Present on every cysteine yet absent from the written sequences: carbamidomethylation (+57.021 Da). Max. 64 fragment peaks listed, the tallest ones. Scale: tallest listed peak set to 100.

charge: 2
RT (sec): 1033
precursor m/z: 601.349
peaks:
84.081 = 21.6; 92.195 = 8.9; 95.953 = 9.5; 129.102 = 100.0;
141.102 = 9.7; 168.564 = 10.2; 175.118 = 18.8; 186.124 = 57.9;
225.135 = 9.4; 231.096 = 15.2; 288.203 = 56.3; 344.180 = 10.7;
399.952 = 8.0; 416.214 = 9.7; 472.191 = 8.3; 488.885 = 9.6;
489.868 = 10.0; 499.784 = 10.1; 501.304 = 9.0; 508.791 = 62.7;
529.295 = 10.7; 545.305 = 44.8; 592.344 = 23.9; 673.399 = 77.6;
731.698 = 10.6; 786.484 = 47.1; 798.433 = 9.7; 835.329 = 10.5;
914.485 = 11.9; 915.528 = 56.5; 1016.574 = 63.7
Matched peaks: 673.399 is y5; 1016.574 is y8; 508.791 is y8^2; 186.124 is b2; 915.528 is y7; 288.203 is y2; 786.484 is y6; 545.305 is y4; 592.344 is precursor-H2O^2; 84.081 is immonium K-NH3; 175.118 is y1; 231.096 is internal TE; 344.180 is internal TEI; 529.295 is b5; 499.784 is y8-H2O^2; 416.214 is b4; 501.304 is a5
Peptide: GKTEIKQELR [0.99]
Chemical formula: C51H92N16O17
Calculated monoisotopic mass: 1200.6826 Da
Bonds covered: 7 of 9
From protein: 2,3,4,5-tetrahydropyridine-2,6-dicarboxylate N-acetyltransferase (dapH, A0ABM5LW00)
Location: 225-234
Organism: Bacillus atrophaeus
Residues the ladder does not order: G1-K2, Q7-E8

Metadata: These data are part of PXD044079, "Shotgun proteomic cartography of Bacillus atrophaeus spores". Taxonomy: Bacillus atrophaeus ATCC 9372. Experimental condition: strain: ATCC 9372; material: spores; extract: SDS-PAGE single band, trypsin digest. The digest was prepared with trypsin. Instrument used: Q Exactive HF.